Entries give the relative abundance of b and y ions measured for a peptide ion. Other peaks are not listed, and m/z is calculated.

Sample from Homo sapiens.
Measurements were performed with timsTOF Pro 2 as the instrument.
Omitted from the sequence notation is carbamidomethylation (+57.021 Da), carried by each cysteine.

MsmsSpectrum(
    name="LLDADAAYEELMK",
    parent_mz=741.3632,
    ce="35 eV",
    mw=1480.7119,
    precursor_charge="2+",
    x=np.array([342.202, 413.239, 520.280, 528.266, 649.323, 670.341, 812.386, 883.423, 954.460, 1069.487, 1140.524, 1255.551, 1368.635]),
    intensity=np.array([100, 87, 77, 33, 69, 85, 13, 57, 33, 13, 15, 15, 68]),
    ion=["b3", "b4", "y4", "b5", "y5", "b7", "y6", "y7", "y8", "y9", "y10", "y11", "y12"]
)

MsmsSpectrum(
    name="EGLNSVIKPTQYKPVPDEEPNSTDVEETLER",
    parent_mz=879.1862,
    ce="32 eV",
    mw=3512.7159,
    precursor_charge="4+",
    x=np.array([495.741, 501.230, 518.293, 546.264, 584.322, 589.780, 647.336, 695.328, 776.378, 875.447, 876.488, 990.474, 998.523, 1063.044, 1091.521, 1092.519, 1178.554, 1212.108, 1262.632, 1292.596, 1389.649]),
    intensity=np.array([52, 31, 37, 41, 47, 67, 20, 100, 30, 16, 18, 44, 24, 56, 35, 32, 14, 38, 31, 24, 13]),
    ion=["y8^2", "b5", "y4", "y9^2", "b11^2", "y10^2", "y5", "y12^2", "y6", "y7", "b16^2", "y8", "b18^2", "b19^2", "y9", "y19^2", "y10", "b22^2", "b23^2", "y11", "y12"]
)

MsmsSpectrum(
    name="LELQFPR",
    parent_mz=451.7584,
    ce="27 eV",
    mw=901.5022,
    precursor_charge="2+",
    x=np.array([243.134, 272.172, 356.218, 419.240, 484.277, 547.299, 631.345, 660.383, 728.398, 789.425]),
    intensity=np.array([7, 9, 2, 34, 3, 42, 1, 100, 1, 50]),
    ion=["b2", "y2", "b3", "y3", "b4", "y4", "b5", "y5", "b6", "y6"]
)

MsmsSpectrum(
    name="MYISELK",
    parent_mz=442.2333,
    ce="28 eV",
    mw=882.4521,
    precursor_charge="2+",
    x=np.array([260.197, 295.111, 476.271, 589.356, 752.419]),
    intensity=np.array([31, 35, 17, 100, 12]),
    ion=["y2", "b2", "y4", "y5", "y6"]
)

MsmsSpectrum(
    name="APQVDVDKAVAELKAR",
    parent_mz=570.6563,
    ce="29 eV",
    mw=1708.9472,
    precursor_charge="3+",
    x=np.array([396.224, 512.277, 612.317, 687.415, 732.906, 768.425, 771.436, 819.962, 1023.547]),
    intensity=np.array([7, 55, 59, 48, 17, 36, 100, 84, 28]),
    ion=["b4", "b10^2", "b12^2", "y6", "b14^2", "b15^2", "y14^2", "y15^2", "b10"]
)

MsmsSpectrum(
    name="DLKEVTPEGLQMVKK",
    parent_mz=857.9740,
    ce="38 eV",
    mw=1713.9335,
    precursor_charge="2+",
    x=np.array([357.213, 486.256, 505.317, 585.324, 633.375, 686.372, 746.459, 932.523, 1029.576, 1130.624, 1229.692, 1341.672, 1358.735, 1440.740]),
    intensity=np.array([66, 100, 17, 74, 74, 40, 90, 67, 59, 63, 80, 37, 53, 74]),
    ion=["b3", "b4", "y4", "b5", "y5", "b6", "y6", "y8", "y9", "y10", "y11", "b12", "y12", "b13"]
)